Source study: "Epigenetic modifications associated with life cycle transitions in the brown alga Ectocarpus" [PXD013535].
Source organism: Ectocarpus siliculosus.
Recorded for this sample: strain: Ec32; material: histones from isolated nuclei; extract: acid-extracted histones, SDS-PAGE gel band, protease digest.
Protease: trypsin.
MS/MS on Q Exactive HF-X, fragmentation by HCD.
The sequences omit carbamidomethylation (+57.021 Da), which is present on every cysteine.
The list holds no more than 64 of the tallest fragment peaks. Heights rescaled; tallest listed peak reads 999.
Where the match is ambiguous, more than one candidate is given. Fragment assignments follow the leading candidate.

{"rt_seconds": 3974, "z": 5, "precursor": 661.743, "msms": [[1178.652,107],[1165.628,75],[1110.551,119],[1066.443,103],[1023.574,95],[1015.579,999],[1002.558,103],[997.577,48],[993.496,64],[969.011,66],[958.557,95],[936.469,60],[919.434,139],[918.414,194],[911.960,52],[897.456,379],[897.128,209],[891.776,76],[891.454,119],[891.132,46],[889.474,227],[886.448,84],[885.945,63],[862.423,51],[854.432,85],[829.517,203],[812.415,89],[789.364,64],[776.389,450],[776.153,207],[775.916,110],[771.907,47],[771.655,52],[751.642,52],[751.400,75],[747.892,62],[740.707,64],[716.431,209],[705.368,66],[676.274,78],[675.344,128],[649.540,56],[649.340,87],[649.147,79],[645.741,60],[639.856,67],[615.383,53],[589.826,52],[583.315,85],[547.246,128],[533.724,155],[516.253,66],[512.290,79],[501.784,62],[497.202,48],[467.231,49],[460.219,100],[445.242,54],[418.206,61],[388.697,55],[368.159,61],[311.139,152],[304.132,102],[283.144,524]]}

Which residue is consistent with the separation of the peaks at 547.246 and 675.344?
The spacing comes out at 128.098. That corresponds to lysine (K), residue mass 128.095.

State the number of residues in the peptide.
A total of 30 residues.

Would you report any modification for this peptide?
Yes. Present: oxidation on M2.

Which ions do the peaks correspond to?
- 418.206: y4
- 547.246: y5
- 675.344: y6
- 776.389: y7
- 388.697: y7²⁺
- 889.474: y8
- 445.242: y8²⁺
- 1002.558: y9
- 501.784: y9²⁺
- 1165.628: y10
- 583.315: y10²⁺
- 639.856: y11²⁺
- 747.892: y13²⁺
- 812.415: y14²⁺
- 885.945: y15²⁺
- 936.469: y16²⁺
- 993.496: y17²⁺
- 1110.551: y19²⁺
- 740.707: y19³⁺
- 897.128: y24³⁺
- 304.132: b3
- 854.432: b9-NH3
- 897.456: b17-NH3²⁺
- 886.448: y15²⁺ isotope

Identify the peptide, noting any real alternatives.
GM[Oxidation]VLAKPGTITPHNTFESELYILTKEEGGR, probability 0.99

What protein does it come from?
Elongation factor Tu, chloroplastic (tufA, D1J725), residues 300 to 329.

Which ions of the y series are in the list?
y4, y5, y6, y7, y8, y9, y10, y11, y13, y14, y15, y16, y17, y19 and y24.

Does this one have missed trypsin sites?
1 left uncut: after K25.